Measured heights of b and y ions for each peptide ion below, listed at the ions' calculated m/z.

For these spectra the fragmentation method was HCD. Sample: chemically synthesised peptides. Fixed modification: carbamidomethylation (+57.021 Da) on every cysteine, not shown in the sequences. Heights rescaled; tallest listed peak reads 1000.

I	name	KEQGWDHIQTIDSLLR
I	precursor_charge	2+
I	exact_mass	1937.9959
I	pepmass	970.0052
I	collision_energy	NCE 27
Mass       int        label
================================
1451.69    174        b12
1310.71    247        y11
1195.68    750        y10
1122.53    141        b9
1058.62    383        y9
994.47     443        b8
945.54     719        y8
905.96     457        y15^2
881.39     247        b7
841.44     508        y14^2
817.48     327        y7
777.41     120        y13^2
744.33     729        b6
716.43     94         y6
629.30     168        b5
603.35     212        y5
598.34     52         y10^2
488.32     1000       y4
386.20     134        b3
288.20     116        y2
175.12     402        y1
//

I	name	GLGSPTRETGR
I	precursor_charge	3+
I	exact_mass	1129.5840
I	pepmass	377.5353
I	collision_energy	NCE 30
Mass       int        label
================================
480.75     1000       y9^2
462.23     24         y4
452.24     73         y8^2
450.23     3          b9^2
408.72     130        y7^2
399.71     4          b8^2
360.19     12         y6^2
333.19     35         y3
315.17     3          b4
309.67     3          y5^2
232.14     10         y2
228.13     10         b3
175.12     61         y1
171.11     74         b2
//

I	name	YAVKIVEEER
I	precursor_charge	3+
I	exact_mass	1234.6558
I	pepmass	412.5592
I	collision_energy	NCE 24
Mass       int        label
================================
774.40     191        y6
661.32     140        y5
575.36     32         b5
562.25     204        y4
536.80     1000       y9^2
531.28     340        b9^2
501.28     742        y8^2
466.76     29         b8^2
451.75     279        y7^2
433.20     145        y3
337.72     31         b6^2
331.16     17         y5^2
304.16     89         y2
235.11     176        b2
175.12     101        y1
//

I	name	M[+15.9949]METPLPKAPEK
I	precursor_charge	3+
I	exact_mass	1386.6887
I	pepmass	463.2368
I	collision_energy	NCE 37
Mass       int        label
================================
980.58     53         y9
879.53     270        y8
782.48     66         y7
669.39     956        y6
606.23     42         b5
572.34     126        y5
509.17     400        b4
490.79     35         y9^2
444.25     545        y4
440.27     72         y8^2
408.13     132        b3
391.74     23         y7^2
373.21     1000       y3
335.20     193        y6^2
279.08     206        b2
276.16     111        y2
187.11     27         y3^2
147.11     327        y1
//

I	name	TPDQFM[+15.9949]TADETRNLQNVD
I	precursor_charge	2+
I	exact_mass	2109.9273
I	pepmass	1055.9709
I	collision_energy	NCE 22
Mass       int        label
================================
1912.83    9          y16
1797.81    7          y15
1764.79    27         b15
1669.75    39         y14
1636.73    60         b14
1523.64    28         b13
1522.68    42         y13
1409.60    22         b12
1375.64    63         y12
1274.60    50         y11
1253.50    17         b11
1203.56    84         y10
1152.45    37         b10
1088.53    72         y9
1023.41    78         b9
1005.45    93         y17^2
989.45     1000       b17^2
959.49     85         y8
956.92     39         y16^2
939.92     435        b16^2
908.38     64         b8
899.41     58         y15^2
882.90     266        b15^2
858.44     55         y7
837.34     40         b7
835.38     9          y14^2
818.87     38         b14^2
762.33     10         b13^2
736.30     69         b6
702.34     23         y6
589.26     82         b5
588.30     23         y5
475.21     104        y4
442.19     92         b4
347.16     68         y3
314.13     41         b3
233.11     11         y2
199.11     20         b2
//

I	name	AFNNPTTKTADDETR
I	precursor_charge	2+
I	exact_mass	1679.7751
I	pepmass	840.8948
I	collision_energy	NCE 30
Mass       int        label
================================
1234.59    1000       y11
1161.55    225        b11
1137.54    246        y10
1036.49    299        y9
935.44     292        y8
807.35     741        y7
805.38     112        y14^2
731.84     729        y13^2
706.30     363        y6
674.82     335        y12^2
635.26     85         y5
617.80     747        y11^2
520.24     293        y4
447.20     225        b4
405.21     201        y3
333.16     113        b3
276.17     108        y2
219.11     128        b2
175.12     88         y1
//

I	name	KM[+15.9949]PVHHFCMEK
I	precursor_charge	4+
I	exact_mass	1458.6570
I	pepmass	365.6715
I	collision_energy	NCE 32
Mass       int        label
================================
851.35     315        y6
714.29     421        y5
609.32     366        b5
592.77     112        y9^2
567.23     497        y4
494.71     526        y7^2
472.26     95         b4
447.23     138        b7^2
426.18     147        y6^2
407.20     553        y3
395.52     162        y9^3
395.51     162        b9^3
373.69     153        b6^2
298.49     144        b7^3
276.16     434        y2
147.11     1000       y1
//

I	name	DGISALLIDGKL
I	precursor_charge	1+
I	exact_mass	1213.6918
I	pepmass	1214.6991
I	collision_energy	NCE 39
Mass       int        label
================================
771.50     23         y7
670.38     66         b7
658.41     90         y6
557.29     547        b6
545.33     171        y5
444.21     1000       b5
432.25     330        y4
373.17     266        b4
317.22     337        y3
286.14     804        b3
260.20     212        y2
173.06     96         b2
//